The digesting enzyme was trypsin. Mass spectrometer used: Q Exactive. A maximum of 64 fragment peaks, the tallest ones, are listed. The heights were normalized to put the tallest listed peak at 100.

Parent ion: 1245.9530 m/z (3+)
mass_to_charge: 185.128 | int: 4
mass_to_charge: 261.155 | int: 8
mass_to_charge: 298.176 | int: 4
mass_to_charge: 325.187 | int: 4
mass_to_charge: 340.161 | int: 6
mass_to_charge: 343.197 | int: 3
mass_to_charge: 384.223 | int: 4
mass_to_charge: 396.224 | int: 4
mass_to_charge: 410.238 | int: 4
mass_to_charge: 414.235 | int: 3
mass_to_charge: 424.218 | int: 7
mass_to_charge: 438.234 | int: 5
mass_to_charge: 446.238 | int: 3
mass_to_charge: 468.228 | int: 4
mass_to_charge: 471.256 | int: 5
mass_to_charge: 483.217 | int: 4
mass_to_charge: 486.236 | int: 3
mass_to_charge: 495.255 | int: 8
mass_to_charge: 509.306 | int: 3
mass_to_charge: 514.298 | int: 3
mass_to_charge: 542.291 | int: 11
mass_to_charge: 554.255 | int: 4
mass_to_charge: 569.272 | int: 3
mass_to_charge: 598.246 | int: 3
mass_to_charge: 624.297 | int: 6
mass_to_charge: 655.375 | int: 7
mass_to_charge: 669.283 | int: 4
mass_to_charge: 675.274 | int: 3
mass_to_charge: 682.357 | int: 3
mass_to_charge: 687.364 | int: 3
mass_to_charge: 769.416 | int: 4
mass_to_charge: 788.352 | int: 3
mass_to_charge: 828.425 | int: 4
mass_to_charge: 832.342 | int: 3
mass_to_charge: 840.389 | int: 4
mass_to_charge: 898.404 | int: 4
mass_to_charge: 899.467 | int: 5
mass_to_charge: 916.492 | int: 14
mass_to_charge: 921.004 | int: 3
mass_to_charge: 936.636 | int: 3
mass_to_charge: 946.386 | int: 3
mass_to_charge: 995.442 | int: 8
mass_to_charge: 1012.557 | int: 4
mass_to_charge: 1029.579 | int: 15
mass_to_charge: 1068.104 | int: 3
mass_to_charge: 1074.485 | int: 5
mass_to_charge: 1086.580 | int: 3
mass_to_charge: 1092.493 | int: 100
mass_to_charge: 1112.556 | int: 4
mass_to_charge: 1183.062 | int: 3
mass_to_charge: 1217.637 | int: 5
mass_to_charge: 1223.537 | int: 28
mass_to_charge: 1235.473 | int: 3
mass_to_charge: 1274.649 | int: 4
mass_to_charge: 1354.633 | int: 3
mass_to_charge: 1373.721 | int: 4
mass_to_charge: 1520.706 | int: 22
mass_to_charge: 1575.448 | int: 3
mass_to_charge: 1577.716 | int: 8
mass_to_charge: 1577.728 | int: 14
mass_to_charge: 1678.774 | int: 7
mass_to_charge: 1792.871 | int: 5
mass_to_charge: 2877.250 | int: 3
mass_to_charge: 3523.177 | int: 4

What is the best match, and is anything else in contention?
  ALAQSAINFIGMGVSGGEIGALTGPSLMPGGQEEAYNK	very strong, 99%

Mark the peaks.
261.155 [y2] | 424.218 [y3] | 495.255 [y4] | 624.297 [y5] | 995.442 [y9] | 1092.493 [y10] | 1223.537 [y11] | 1520.706 [y14] | 1577.728 [y15] | 1678.774 [y16] | 185.128 [b2] | 384.223 [b4] | 471.256 [b5] | 542.291 [b6] | 655.375 [b7] | 769.416 [b8] | 916.492 [b9] | 1029.579 [b10] | 1217.637 [b12] | 1274.649 [b13] | 1373.721 [b14] | 1074.485 [y10-H2O] | 899.467 [b9-NH3] | 514.298 [a6] | 298.176 [PSL internal] | 340.161 [PGGQ internal] | 343.197 [GALT internal] | 446.238 [AINF internal] | 598.246 [PGGQEE internal]

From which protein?
6-phosphogluconate dehydrogenase, decarboxylating (gnd, Q931R3), residues 113 to 150.

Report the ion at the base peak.
That's y10 at m/z 1092.493, in other words the last 10 residues (PGGQEEAYNK), charge 1+.